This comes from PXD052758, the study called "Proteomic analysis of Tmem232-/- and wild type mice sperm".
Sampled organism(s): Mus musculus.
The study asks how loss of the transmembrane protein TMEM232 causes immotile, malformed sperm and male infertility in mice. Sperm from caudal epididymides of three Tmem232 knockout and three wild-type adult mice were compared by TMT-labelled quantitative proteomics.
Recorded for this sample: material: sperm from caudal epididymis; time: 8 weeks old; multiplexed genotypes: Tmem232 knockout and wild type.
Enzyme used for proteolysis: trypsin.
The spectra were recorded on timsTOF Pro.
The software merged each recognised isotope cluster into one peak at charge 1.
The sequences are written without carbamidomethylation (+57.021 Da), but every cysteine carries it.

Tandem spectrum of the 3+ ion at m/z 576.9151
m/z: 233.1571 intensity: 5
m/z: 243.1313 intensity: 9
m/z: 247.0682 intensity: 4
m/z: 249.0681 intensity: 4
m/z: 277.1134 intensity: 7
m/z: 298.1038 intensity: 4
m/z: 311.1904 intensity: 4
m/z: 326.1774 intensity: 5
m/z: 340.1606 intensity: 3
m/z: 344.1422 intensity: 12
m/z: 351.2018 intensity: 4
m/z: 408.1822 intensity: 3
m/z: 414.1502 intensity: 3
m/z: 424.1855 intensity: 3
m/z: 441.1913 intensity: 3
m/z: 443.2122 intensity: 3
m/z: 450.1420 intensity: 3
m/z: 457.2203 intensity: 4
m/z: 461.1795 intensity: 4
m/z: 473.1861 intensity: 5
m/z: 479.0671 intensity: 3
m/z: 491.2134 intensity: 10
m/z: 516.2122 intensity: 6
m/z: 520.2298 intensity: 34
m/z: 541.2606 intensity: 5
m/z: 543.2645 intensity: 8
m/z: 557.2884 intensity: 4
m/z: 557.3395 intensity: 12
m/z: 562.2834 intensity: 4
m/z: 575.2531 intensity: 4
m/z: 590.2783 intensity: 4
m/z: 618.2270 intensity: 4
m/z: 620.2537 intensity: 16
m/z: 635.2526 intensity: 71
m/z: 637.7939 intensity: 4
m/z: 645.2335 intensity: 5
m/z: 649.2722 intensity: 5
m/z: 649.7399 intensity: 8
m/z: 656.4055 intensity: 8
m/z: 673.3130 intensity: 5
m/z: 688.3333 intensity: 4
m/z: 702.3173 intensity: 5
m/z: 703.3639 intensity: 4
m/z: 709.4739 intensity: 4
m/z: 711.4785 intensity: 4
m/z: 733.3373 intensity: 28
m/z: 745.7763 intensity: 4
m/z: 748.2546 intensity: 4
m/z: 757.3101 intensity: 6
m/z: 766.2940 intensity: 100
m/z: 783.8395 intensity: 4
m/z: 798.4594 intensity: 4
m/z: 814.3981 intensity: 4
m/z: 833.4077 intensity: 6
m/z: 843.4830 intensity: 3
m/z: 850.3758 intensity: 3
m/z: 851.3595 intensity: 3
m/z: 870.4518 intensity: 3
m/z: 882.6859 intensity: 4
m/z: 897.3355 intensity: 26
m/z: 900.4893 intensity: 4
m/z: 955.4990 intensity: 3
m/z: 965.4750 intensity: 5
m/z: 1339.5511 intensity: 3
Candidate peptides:
  IEFLDDVMMDACNR (0.99)
Modifications: only the fixed ones | Mass error: -4.8 ppm | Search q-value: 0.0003 | Organism: Mus musculus | Observed mass: 1727.723 Da | Stretches of unproven order: I1-E2, L4-D6, A11-R14
Peak annotations:
766.29	y6
635.25	y5
520.23	y4
733.34	b6
897.34	y7
344.14	internal LDD
491.21	internal FLDD
243.13	b2
814.40	b7-H2O
618.23	y5-NH3
1339.55	y11
443.21	internal LDDV